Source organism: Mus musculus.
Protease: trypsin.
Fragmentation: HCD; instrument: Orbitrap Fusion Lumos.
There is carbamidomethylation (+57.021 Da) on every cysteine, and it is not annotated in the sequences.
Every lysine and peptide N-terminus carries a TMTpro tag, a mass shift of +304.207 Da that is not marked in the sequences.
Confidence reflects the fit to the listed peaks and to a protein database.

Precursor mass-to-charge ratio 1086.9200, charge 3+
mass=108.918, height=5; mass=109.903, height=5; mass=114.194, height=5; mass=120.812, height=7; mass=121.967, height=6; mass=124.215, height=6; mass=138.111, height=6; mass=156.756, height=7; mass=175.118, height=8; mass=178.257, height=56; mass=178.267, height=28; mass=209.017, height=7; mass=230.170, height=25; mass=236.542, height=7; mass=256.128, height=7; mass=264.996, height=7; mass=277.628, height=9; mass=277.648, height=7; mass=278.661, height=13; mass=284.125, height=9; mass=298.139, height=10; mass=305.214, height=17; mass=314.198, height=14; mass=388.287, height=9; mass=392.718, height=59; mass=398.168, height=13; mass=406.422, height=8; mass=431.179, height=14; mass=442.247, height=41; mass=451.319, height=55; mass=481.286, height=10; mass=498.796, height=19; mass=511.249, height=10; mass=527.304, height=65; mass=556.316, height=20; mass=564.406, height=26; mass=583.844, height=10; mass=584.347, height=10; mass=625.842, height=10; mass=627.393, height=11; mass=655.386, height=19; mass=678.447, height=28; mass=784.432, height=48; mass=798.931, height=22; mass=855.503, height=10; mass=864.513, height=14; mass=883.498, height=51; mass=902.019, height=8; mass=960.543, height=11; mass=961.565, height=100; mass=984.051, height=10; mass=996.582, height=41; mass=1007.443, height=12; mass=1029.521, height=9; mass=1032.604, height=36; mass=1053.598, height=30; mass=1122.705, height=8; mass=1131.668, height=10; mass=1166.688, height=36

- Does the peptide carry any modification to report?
  Nope.

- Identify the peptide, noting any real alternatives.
  HNVEVLGILSDDVETDSVAPGENLK
P(correct): 0.99

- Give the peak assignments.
  278.661: b_2++, 284.125: internal-PGE, 305.214: tag ion, 392.718: b_4++, 398.168: internal-PGEN, 431.179: internal-LSDD, 442.247: b_5++, 451.319: y_1, 481.286: y_6++, 498.796: b_6++, 511.249: internal-PGENL, 527.304: b_7++, 556.316: b_2, 564.406: y_2, 583.844: b_8++, 584.347: b_8++ isotope, 627.393: a_3, 655.386: b_3, 678.447: y_3, 784.432: b_4, 798.931: b_12++, 855.503: a_5, 864.513: y_5, 883.498: b_5, 961.565: y_6, 996.582: b_6, 1032.604: y_7, 1053.598: b_7, 1131.668: y_8, 1166.688: b_8

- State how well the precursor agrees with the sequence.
  Error in ppm: +3.2 (calculated m/z 1086.9165).

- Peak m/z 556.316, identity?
  m/z: 556.316 | Ion: b_2 | Description: the first 2 residues (HN), charge 1+